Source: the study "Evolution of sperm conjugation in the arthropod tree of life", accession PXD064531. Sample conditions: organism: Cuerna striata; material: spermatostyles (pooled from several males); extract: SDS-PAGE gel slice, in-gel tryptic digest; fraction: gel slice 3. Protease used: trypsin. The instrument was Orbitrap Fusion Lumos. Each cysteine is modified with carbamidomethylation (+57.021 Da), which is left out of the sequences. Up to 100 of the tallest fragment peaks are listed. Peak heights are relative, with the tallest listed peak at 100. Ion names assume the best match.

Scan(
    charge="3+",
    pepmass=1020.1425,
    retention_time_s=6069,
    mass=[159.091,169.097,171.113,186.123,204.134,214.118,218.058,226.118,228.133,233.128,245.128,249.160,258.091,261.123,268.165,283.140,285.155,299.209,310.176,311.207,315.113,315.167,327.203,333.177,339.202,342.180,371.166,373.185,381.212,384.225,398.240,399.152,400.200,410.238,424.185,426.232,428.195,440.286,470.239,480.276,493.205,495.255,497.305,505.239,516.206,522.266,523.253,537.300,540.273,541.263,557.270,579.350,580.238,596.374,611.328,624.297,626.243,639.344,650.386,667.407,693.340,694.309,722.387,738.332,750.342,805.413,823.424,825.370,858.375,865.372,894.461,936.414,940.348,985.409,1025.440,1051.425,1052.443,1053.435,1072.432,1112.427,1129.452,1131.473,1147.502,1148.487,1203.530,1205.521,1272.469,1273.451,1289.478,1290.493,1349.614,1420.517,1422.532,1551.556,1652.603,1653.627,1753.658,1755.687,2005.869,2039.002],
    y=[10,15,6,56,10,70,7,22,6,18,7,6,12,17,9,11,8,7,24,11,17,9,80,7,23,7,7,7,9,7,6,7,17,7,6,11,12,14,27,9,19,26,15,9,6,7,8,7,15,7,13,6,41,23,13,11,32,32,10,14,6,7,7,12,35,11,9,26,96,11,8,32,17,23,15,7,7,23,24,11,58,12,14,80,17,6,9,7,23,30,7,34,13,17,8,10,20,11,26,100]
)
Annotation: a2 (186.12), b2 (214.12), PAG internal (226.12), GVA internal (228.13), VAP internal (268.17), a3 (299.21), y2 (310.18), LSN internal (315.17), b3 (327.20), VAPA internal (339.20), y3 (381.21), PAGLS internal (426.23), b4 (440.29), b5-NH3 (480.28), y8^2 (493.21), y4 (495.26), b5 (497.31), PAGLSN internal (540.27), b6-NH3 (579.35), b6 (596.37), y5 (624.30), b7-NH3 (650.39), b7 (667.41), y6 (738.33), y7 (825.37), y8 (985.41), y9 (1072.43), y10-NH3 (1112.43), y10 (1129.45), y11-NH3 (1272.47), y11 (1289.48), y11 M+1 (1290.49), y12 (1420.52), y13 (1551.56), y14 (1652.60), y15 (1753.66)
ID: NVLLGVAPAGLSNVTTMMCGSCSNENAYK
Probability correct: 0.99
Mods: only the fixed ones
Intensity explained: 43%
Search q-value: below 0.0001
From protein: (S)-3-amino-2-methylpropionate transaminase (g.39442, A0A1B6FKA1)
Protein positions: 143-171